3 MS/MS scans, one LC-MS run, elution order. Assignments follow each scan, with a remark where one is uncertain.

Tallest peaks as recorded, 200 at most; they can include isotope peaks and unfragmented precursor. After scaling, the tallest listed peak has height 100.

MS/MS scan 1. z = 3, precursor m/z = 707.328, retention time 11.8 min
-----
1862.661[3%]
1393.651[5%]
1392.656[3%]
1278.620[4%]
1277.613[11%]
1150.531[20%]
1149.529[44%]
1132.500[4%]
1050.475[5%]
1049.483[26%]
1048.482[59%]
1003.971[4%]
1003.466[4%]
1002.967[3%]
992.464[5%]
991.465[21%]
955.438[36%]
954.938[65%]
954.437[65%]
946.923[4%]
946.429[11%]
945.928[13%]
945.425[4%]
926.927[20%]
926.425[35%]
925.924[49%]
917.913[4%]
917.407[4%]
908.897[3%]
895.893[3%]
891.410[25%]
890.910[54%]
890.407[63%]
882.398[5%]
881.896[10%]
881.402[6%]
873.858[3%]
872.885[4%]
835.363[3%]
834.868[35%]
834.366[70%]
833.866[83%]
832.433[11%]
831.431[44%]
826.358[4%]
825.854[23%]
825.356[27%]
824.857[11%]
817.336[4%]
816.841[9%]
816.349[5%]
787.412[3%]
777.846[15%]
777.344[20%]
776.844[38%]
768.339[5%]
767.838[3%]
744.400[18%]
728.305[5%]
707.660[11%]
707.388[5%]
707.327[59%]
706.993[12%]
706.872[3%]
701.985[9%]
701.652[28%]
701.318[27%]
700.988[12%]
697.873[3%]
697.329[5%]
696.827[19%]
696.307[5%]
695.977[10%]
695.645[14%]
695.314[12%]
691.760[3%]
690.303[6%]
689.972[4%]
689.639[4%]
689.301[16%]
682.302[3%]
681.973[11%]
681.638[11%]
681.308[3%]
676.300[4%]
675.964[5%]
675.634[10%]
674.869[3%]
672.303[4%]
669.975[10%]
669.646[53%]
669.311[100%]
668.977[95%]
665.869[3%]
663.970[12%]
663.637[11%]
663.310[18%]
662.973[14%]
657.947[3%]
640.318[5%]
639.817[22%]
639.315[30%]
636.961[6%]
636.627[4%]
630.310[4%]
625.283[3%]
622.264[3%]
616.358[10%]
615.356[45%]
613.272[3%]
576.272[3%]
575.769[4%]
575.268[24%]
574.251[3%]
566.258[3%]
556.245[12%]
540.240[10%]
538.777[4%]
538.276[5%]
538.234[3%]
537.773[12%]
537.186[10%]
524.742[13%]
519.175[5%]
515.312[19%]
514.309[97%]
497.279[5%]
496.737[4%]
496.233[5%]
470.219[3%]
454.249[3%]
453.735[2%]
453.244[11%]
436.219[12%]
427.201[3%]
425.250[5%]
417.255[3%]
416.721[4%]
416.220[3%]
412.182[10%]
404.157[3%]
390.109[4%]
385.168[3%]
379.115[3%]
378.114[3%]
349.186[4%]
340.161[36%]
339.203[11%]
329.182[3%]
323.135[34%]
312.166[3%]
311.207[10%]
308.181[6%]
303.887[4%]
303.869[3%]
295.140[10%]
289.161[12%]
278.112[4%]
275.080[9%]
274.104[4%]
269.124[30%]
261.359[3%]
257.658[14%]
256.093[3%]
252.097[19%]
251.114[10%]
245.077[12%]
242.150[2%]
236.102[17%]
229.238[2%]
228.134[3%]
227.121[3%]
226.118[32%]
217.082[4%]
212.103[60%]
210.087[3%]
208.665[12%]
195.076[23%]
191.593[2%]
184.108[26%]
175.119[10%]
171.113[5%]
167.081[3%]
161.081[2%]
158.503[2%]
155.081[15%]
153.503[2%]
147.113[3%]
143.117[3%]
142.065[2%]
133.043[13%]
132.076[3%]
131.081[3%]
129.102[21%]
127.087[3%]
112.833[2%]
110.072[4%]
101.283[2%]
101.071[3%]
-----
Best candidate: NPGALNC(cam)DKTGC(cam)SETPKNR at M+1 (99%)
Matched intensity: 82% | Neutral mass: 2118.962 Da (M+1 peak) | Residues whose order the peaks leave open: none
Marked peaks: 127.087 int PG-CO | 133.043 imm C(cam) | 155.081 int PG | 175.119 y1 | 184.108 a2 | 195.076 b2-NH3 | 212.103 b2 | 217.082 int SE | 226.118 int PGA | 227.121 int PGA+i | 228.134 int LN | 242.150 int GAL | 251.114 b3-H2O | 252.097 b3-NH3 | 257.658 y4(2+) | 269.124 b3 | 275.080 int NC(cam) | 289.161 y2 | 308.181 y5(2+) | 312.166 a4 | 323.135 b4-NH3 | 339.203 int PGAL | 340.161 b4 | 390.109 int NC(cam)D | 404.157 int C(cam)DK | 416.220 y7(2+) | 416.721 y7(2+)+i | 417.255 y3 | 425.250 a5 | 436.219 b5-NH3 | 453.244 b5 | 454.249 b5+i | 496.233 y8(2+) | 496.737 y8(2+)+i | 497.279 y4-NH3 | 514.309 y4 | 515.312 y4+i | 524.742 y9(2+) | 556.245 b11-NH3(2+) | 566.258 y10-H2O(2+) | 575.268 y10(2+) | 575.769 y10(2+)+i | 576.272 y10(2+)+2i | 613.272 int PGALNC(cam) | 615.356 y5 | 616.358 y5+i | 630.310 y11-H2O(2+) | 636.627 y17(3+) | 636.961 y17(3+)+i | 639.315 y11(2+) | 639.817 y11(2+)+i | 640.318 y11(2+)+2i | 668.977 y18(3+) | 669.311 y18(3+)+i | 669.646 y18(3+)+2i | 669.975 y18(3+)+3i | 696.827 y12(2+) | 697.329 y12(2+)+i | 700.988 prec-H2O(3+) | 701.318 prec-NH3(3+) | 701.652 prec-NH3(3+)+i | 701.985 prec-NH3(3+)+2i | 706.993 prec(3+) | 707.327 prec(3+)+i | 707.660 prec(3+)+2i | 744.400 y6 | 767.838 y13-H2O(2+) | 768.339 y13-H2O(2+)+i | 776.844 y13(2+) | 777.344 y13(2+)+i | 777.846 y13(2+)+2i | 824.857 y14-H2O(2+) | 825.356 y14-NH3(2+) | 825.854 y14-NH3(2+)+i | 826.358 y14-NH3(2+)+2i | 831.431 y7 | 832.433 y7+i | 833.866 y14(2+) | 834.366 y14(2+)+i | 834.868 y14(2+)+2i | 835.363 y14(2+)+3i | 881.402 y15-H2O(2+) | 881.896 y15-NH3(2+) | 882.398 y15-NH3(2+)+i | 890.407 y15(2+) | 890.910 y15(2+)+i | 891.410 y15(2+)+2i | 917.407 y16-NH3(2+) | 917.913 y16-NH3(2+)+i | 925.924 y16(2+) | 926.425 y16(2+)+i | 926.927 y16(2+)+2i | 945.425 y17-H2O(2+) | 945.928 y17-NH3(2+) | 946.429 y17-NH3(2+)+i | 946.923 y17-NH3(2+)+2i | 954.437 y17(2+) | 954.938 y17(2+)+i | 955.438 y17(2+)+2i | 991.465 y8 | 992.464 y8+i | 1002.967 y18(2+) | 1003.466 y18(2+)+i | 1003.971 y18(2+)+2i | 1048.482 y9 | 1049.483 y9+i | 1132.500 y10-NH3 | 1149.529 y10 | 1150.531 y10+i | 1277.613 y11 | 1278.620 y11+i | 1392.656 y12 | 1393.651 y12+i

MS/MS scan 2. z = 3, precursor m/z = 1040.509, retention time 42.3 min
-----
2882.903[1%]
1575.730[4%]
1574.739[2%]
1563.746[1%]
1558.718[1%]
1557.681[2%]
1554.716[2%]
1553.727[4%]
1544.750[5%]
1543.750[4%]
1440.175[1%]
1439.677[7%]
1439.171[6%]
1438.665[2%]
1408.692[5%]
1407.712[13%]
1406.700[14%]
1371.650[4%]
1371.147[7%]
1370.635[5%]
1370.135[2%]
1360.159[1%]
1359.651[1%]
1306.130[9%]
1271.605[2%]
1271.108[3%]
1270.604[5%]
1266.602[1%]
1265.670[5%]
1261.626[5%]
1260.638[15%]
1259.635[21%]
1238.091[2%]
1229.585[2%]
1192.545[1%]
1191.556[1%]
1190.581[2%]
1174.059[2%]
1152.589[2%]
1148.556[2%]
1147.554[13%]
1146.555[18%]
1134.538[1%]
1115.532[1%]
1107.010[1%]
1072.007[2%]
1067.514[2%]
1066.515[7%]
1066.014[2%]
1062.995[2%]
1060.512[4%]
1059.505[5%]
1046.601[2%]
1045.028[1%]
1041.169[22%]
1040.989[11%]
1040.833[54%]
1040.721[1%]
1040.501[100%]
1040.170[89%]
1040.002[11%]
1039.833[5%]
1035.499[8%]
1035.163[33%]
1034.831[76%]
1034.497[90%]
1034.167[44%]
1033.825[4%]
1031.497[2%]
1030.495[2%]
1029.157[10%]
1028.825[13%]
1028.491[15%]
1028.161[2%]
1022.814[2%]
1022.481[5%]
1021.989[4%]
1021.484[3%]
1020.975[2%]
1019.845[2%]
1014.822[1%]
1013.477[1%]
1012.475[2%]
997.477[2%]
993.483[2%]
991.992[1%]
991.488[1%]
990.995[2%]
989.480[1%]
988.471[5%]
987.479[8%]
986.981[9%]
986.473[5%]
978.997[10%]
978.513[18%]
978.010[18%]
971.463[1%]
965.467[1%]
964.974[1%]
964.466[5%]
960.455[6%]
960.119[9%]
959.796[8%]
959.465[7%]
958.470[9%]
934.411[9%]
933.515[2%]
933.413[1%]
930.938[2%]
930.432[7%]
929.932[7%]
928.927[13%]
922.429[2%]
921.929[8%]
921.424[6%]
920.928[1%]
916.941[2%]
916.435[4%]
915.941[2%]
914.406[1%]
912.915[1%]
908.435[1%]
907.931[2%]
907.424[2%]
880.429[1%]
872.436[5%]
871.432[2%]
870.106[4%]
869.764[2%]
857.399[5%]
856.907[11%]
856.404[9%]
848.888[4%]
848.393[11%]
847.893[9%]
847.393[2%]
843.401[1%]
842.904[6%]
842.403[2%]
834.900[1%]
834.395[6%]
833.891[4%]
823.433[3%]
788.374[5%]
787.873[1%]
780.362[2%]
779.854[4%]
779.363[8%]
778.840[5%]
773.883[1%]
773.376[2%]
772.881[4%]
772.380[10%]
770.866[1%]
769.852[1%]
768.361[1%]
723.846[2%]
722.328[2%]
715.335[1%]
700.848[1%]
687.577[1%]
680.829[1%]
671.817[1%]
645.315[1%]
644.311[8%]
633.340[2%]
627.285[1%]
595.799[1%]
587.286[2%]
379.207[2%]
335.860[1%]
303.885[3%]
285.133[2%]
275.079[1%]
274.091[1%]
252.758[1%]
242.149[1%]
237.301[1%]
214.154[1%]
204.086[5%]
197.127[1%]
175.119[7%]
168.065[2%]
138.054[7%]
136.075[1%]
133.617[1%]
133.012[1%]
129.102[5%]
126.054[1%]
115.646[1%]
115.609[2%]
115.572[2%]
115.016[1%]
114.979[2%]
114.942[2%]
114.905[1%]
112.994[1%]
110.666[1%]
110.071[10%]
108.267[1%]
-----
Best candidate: QLHEAHRDFGPASQ(deam)HFLSTSVQGPWER at M+1 (65%) / QLHEAHRDFGPASQHFLSTSVQGPWER at M+2 (25%)
Neutral mass: 3118.505 Da (M+1 peak)
Marked peaks, assuming the first: 110.071 imm H | 175.119 y1 | 214.154 a2 | 242.149 b2 | 285.133 int HF | 379.207 b3 | 587.286 y4 | 627.285 y5-NH3 | 644.311 y5 | 645.315 y5+i | 671.817 b12-NH3(2+) | 715.335 b13-NH3(2+) | 723.846 b13(2+) | 772.380 y6 | 779.363 b14-H2O(2+) | 779.854 b14-NH3(2+) | 780.362 b14-NH3(2+)+i | 788.374 b14(2+) | 847.893 b15-H2O(2+) | 848.393 b15-NH3(2+) | 848.888 b15-NH3(2+)+i | 856.907 b15(2+) | 871.432 y7 | 872.436 b7 | 880.429 y15(2+) | 907.424 y16-NH3(2+) | 907.931 y16-NH3(2+)+i | 908.435 y16-NH3(2+)+2i | 915.941 y16(2+) | 916.435 y16(2+)+i | 916.941 y16(2+)+2i | 921.424 b16-H2O(2+) | 921.929 b16-NH3(2+) | 922.429 b16-NH3(2+)+i | 958.470 y8 | 959.465 y8+i | 964.466 y17(2+) | 964.974 y17(2+)+i | 965.467 y17(2+)+2i | 986.981 b17(2+) | 987.479 b17(2+)+i | 997.477 y26(3+) | 1021.484 b18-H2O(2+) | 1021.989 b18-NH3(2+) | 1022.481 b18-NH3(2+)+i | 1030.495 b18(2+) | 1034.167 prec-H2O(3+) | 1034.497 prec-H2O(3+)+i | 1034.831 prec-H2O(3+)+2i | 1035.163 prec-H2O(3+)+3i | 1040.170 prec(3+) | 1040.501 prec(3+)+i | 1040.833 prec(3+)+2i | 1041.169 prec(3+)+3i | 1059.505 y9 | 1060.512 y9+i | 1066.515 y19(2+) | 1072.007 b19-H2O(2+) | 1115.532 b20-H2O(2+) | 1134.538 b9 | 1146.555 y10 | 1147.554 y10+i | 1148.556 y10+2i | 1174.059 b21(2+) | 1191.556 b10 | 1229.585 b22-NH3(2+) | 1238.091 b22(2+) | 1259.635 y11 | 1260.638 y11+i | 1266.602 b23(2+) | 1270.604 y22(2+) | 1271.108 y22(2+)+i | 1271.605 y22(2+)+2i | 1306.130 y23(2+) | 1359.651 b12 | 1370.635 y24(2+) | 1371.147 y24(2+)+i | 1371.650 y24(2+)+2i | 1406.700 y12 | 1407.712 y12+i | 1439.171 y25(2+) | 1439.677 y25(2+)+i | 1440.175 y25(2+)+2i | 1543.750 y13 | 1544.750 y13+i | 1558.718 b14-NH3 | 1575.730 b14

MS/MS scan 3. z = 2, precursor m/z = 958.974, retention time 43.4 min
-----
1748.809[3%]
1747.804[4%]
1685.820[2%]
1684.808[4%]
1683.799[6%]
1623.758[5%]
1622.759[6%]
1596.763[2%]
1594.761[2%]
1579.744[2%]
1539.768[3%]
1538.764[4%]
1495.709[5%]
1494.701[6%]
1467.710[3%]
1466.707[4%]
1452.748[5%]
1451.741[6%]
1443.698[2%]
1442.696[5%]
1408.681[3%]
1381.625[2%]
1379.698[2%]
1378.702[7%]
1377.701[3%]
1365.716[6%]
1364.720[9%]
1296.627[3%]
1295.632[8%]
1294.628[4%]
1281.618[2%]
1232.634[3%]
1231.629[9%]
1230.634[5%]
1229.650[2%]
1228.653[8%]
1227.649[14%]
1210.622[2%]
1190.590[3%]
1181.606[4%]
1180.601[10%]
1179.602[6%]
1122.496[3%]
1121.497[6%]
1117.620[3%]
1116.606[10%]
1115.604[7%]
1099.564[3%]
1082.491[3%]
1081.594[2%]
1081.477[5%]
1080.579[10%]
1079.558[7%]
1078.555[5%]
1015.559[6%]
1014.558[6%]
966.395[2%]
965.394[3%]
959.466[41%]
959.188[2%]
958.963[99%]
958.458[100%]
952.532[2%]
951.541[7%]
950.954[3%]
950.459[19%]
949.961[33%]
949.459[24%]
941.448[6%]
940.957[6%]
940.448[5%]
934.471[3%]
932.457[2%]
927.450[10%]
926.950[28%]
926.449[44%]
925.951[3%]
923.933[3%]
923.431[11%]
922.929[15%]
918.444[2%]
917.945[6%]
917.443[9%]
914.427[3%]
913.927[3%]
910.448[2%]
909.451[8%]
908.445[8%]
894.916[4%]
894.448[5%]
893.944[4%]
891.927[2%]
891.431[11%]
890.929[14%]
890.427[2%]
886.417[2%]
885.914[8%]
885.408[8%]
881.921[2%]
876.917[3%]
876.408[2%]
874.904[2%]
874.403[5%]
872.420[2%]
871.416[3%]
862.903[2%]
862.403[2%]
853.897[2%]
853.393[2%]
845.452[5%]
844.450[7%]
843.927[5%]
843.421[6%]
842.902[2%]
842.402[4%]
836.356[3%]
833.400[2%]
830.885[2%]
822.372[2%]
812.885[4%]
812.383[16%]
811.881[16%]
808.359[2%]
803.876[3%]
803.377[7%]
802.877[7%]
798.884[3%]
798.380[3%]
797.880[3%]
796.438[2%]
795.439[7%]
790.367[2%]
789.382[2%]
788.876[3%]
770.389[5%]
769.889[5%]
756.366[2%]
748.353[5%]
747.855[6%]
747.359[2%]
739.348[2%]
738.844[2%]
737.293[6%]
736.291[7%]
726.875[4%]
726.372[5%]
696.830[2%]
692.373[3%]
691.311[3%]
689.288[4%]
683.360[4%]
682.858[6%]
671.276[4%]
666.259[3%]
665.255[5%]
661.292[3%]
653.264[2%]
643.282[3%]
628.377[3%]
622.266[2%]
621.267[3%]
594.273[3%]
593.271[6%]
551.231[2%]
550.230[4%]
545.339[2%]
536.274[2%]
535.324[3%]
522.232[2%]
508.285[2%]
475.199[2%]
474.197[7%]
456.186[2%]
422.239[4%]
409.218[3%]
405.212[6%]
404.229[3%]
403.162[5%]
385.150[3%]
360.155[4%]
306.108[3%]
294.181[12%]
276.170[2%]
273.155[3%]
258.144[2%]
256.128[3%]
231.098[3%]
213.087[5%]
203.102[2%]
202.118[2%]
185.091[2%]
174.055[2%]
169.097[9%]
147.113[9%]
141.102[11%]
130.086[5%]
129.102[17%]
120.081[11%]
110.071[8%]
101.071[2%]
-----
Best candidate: ETFSSHFERPYLQFK at M+1 (99%)
Matched intensity: 37% | Neutral mass: 1915.933 Da (M+1 peak) | Residues whose order the peaks leave open: P10-Y11
Marked peaks: 101.071 imm Q | 110.071 imm H | 120.081 imm F | 129.102 y1-H2O | 130.086 y1-NH3 | 147.113 y1 | 203.102 a2 | 213.087 b2-H2O | 231.098 b2 | 276.170 y2-H2O | 294.181 y2 | 360.155 b3-H2O | 404.229 y3-H2O | 405.212 y3-NH3 | 422.239 y3 | 474.197 b8-H2O(2+) | 535.324 y4 | 661.292 a6 | 671.276 b6-H2O | 682.858 y10(2+) | 683.360 y10(2+)+i | 689.288 b6 | 691.311 b11(2+) | 726.372 y11(2+) | 726.875 y11(2+)+i | 738.844 b12-H2O(2+) | 739.348 b12-H2O(2+)+i | 747.855 b12(2+) | 748.353 b12(2+)+i | 769.889 y12(2+) | 770.389 y12(2+)+i | 795.439 y6 | 796.438 y6+i | 802.877 b13-H2O(2+) | 803.377 b13-H2O(2+)+i | 803.876 b13-H2O(2+)+2i | 808.359 a7 | 811.881 b13(2+) | 812.383 b13(2+)+i | 812.885 b13(2+)+2i | 836.356 b7 | 843.421 y13(2+) | 843.927 y13(2+)+i | 876.408 b14-H2O(2+) | 885.408 b14(2+) | 885.914 b14(2+)+i | 886.417 b14(2+)+2i | 893.944 y14(2+) | 894.448 y14(2+)+i | 949.459 prec-H2O(2+) | 949.961 prec-NH3(2+) | 950.459 prec-NH3(2+)+i | 950.954 prec-NH3(2+)+2i | 951.541 y7 | 965.394 b8 | 966.395 b8+i | 1080.579 y8 | 1121.497 b9 | 1122.496 b9+i | 1210.622 y9-NH3 | 1227.649 y9 | 1228.653 y9+i | 1229.650 y9+2i | 1364.720 y10 | 1365.716 y10+i | 1381.625 b11 | 1451.741 y11 | 1452.748 y11+i | 1466.707 a12 | 1467.710 a12+i | 1494.701 b12 | 1495.709 b12+i | 1538.764 y12 | 1539.768 y12+i | 1594.761 a13 | 1622.759 b13 | 1623.758 b13+i

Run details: The sample was sourced from Homo sapiens. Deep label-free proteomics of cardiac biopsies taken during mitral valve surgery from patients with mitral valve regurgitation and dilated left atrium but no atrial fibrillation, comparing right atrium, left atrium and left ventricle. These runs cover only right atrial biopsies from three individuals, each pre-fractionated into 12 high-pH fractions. Sample details: material: right atrium biopsy; clinical group: mitral valve regurgitation; fraction: 4. The digestion used trypsin. Instrument and fragmentation method: Q Exactive, HCD.